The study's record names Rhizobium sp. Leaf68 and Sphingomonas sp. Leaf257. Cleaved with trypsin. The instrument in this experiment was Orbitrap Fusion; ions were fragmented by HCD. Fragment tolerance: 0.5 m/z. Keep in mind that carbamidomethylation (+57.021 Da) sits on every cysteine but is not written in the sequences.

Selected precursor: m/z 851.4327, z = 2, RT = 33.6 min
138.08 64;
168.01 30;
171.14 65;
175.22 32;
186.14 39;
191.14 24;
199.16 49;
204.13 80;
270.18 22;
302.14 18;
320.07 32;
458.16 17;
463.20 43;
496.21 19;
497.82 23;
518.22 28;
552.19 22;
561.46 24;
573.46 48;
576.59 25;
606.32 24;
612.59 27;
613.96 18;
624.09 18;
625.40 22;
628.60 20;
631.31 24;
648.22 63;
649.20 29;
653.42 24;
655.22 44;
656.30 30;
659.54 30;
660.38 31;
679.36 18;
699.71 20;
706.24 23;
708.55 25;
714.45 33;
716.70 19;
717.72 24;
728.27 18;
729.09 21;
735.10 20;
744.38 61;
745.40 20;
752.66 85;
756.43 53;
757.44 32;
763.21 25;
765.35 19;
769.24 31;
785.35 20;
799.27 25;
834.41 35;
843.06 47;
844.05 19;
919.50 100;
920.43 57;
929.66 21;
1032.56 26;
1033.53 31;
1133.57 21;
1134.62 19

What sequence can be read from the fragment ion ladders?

The precursor m/z of 851.4327 at charge 2+ translates to a neutral mass of 1700.851 Da.

Series: y; read from: C-terminus; start: water plus a proton (19.018):
y1 175.22: +156.20 = R
y(n) 518.22: +343.00 = an open gap
y(n) 655.22: +137.00 = H
y(n) 756.43: +101.21 = T
y(n) 919.50: +163.07 = Y
y(n) 1032.56: +113.06 = L/I
y(n) 1133.57: +101.01 = T
From the final y ion to the whole peptide (MH+): 568.29 = an open gap

Start at 1.007 (a proton) and follow the b series from the N-terminus:
b2 199.16: +198.15 = maybe P + T, or V + V; order not shown
b3 270.18: +71.02 = A

Across the two ladders, b 270.18 to the complement of y 1133.57: 299.12 = maybe L/I + W; order not shown

From these steps alone: <198.15>A<299.12>TLYTH<343.00>R. Each L may be isoleucine.

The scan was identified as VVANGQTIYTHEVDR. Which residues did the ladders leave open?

198.15 Da is VV, whose residues add up to 198.137.
299.12 Da is NGQ, whose residues add up to 299.123.
343.00 Da is EVD, whose residues add up to 343.138.
Calculated mass 1700.848 Da; observed 1700.851 Da.

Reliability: 0.99
Ions assigned: a(2) (171.14), y(1) (175.22), b(2) (199.16), b(3) (270.18), y(4) (518.22), y(10)++ (631.31), b(7)-NH3 (653.42), y(5) (655.22), y(13)++ (752.66), y(6) (756.43), y(6) iso1 (757.44), y(7) (919.50), y(7) iso1 (920.43), y(8) (1032.56), y(9) (1133.57), y(9) iso1 (1134.62)